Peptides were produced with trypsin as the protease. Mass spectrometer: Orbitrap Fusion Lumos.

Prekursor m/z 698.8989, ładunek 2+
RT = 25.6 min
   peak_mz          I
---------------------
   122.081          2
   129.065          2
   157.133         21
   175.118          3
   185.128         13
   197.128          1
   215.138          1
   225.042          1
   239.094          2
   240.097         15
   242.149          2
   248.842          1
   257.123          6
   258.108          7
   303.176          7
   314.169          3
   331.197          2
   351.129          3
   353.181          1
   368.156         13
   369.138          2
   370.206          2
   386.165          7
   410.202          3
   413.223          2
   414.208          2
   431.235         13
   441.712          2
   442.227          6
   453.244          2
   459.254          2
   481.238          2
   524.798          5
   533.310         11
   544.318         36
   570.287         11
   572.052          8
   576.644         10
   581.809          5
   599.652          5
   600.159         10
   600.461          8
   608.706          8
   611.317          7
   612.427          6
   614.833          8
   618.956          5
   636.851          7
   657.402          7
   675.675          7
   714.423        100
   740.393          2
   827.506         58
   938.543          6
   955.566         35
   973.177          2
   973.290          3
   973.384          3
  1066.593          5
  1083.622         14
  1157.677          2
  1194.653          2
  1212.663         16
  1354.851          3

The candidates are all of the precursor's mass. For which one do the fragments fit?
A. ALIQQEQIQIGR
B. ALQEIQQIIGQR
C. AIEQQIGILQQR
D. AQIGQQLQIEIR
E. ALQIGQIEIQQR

Result: C, AIEQQIGILQQR. Number of matched b and y ions: 4 for A, 7 for B, 15 for C, 2 for D and 6 for E.

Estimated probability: 99%
Annotation:
mz,ion
175.118,y1
303.176,y2
431.235,y3
544.318,y4
657.402,y5
714.423,y6
827.506,y7
955.566,y8
1083.622,y9
1212.663,y10
185.128,b2
314.169,b3
442.227,b4
570.287,b5
740.393,b7
413.223,y3-H2O
414.208,y3-NH3
938.543,y8-NH3
1066.593,y9-NH3
1194.653,y10-H2O
157.133,a2
240.097,internal EQ-H2O
242.149,internal QI
257.123,internal QQ
258.108,internal EQ
368.156,internal EQQ-H2O
370.206,internal QQI
386.165,internal EQQ